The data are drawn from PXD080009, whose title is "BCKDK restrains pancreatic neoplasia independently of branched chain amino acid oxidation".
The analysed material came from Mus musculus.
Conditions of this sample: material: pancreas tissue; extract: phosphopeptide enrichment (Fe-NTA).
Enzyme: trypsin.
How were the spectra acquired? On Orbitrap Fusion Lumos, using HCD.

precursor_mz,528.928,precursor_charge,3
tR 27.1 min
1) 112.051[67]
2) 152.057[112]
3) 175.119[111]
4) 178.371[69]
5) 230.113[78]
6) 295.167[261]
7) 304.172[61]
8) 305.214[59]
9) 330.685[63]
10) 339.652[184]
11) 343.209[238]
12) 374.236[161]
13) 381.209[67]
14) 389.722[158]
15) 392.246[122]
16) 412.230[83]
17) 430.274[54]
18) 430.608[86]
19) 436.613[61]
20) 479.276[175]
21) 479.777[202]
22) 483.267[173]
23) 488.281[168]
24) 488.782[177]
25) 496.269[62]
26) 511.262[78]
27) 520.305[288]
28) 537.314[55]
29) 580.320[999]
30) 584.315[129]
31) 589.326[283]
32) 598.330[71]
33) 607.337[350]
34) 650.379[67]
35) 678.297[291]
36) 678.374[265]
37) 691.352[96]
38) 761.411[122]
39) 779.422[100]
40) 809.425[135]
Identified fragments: 175.119 (y1) | 343.209 (y3) | 678.297 (y6) | 339.652 (y6^2) | 392.246 (b1) | 520.305 (b2) | 607.337 (b3) | 678.374 (b4) | 779.422 (b5) | 412.230 (y4-H3PO4) | 483.267 (y5-H3PO4) | 580.320 (y6-H3PO4) | 809.425 (y8-H3PO4) | 589.326 (b3-H2O) | 761.411 (b5-H2O) | 650.379 (a4) | 496.269 (precursor-H3PO4^3) | 230.113 (internal TQ) | 305.214 (tag ion)
Match: [TMTpro]-SQSATQPAS[Phospho]PAR
Confidence: 0.99
Other candidates: none
Mods: a TMTpro tag on the N-terminus and phosphorylation on S9; Monoisotopic mass: 1583.7629 Da; Share of listed intensity explained: 63%; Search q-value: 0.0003; Protein match: Alpha-ketoglutarate-dependent dioxygenase alkB homolog 3 (Alkbh3, Q8K1E6); Residues: 20-31; Protein's organism: Mus musculus; Observed mass: 1583.762 Da; Residues the ladder does not order: P7-S9, P10-A11